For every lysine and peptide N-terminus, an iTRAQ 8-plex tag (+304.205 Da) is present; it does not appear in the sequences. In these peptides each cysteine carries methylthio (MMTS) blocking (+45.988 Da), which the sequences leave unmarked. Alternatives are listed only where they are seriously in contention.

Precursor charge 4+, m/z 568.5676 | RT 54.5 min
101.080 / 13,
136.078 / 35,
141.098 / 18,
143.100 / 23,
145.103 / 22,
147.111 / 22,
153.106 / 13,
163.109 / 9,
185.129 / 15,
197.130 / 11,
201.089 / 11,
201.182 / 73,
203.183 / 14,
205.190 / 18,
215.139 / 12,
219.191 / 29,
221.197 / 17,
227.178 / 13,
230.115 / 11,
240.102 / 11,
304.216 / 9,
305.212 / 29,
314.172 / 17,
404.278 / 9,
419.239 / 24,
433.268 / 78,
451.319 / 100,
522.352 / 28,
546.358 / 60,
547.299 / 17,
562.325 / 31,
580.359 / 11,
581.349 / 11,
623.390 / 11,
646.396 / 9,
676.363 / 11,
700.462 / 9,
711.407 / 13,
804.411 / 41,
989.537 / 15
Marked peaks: 305.212 is cleaved tag, 451.319 is y1, 522.352 is y2, 676.363 is b3, 804.411 is b4
Top hit: NQEQLAAELAEFTAK - 90%
Elemental formula: C86[13C]14H163N25[15N]2O32; Precursor error: +2.0 ppm; Explained intensity: 23%; Source protein: Radixin (RDX, P35241); Precursor neutral mass: 2270.241 Da

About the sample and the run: Sample organism: Homo sapiens. Recorded for this sample: strain: Calu-3; material: cells. Enzyme used for proteolysis: trypsin. The data come from TripleTOF 5600.